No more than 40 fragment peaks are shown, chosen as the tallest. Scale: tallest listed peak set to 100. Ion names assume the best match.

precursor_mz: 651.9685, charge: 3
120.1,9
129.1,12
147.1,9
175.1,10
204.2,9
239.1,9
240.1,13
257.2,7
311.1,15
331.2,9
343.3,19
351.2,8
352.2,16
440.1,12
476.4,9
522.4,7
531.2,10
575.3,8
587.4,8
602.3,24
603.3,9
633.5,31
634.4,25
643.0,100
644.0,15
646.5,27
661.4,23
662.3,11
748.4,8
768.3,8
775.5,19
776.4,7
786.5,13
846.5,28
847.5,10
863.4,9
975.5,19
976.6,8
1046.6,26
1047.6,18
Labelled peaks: 175.1 [y1]; 239.1 [y5^2]; 661.4 [y7]; 331.2 [y7^2]; 748.4 [y8]; 863.4 [y9]; 531.2 [b5]; 602.3 [b6]; 786.5 [b8]; 257.2 [b5-H2O^2]; 129.1 [a1]; 120.1 [immonium F]; 603.3 [b6 isotope]; 662.3 [y7 isotope]
Suggested sequence: RGSTEAPSFSADSPSGSGTR
P(correct): 0.99
Modified residues: none | Chemical formula: C78H124N26O33 | Calculated mass: 1952.8824 Da | Mass error: +0.6 ppm | Cleavages seen: 8 of 19 | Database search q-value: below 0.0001 | Source protein: Centrosomal protein of 44 kDa (TGME49_313790, S8G2T0) | Location: 679-698 | Species: Toxoplasma gondii | Precursor neutral mass: 1952.884 Da

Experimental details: Species: Toxoplasma gondii. The proteins were cleaved with trypsin. These spectra were measured on Orbitrap Eclipse. Fragment tolerance: 0.5 m/z.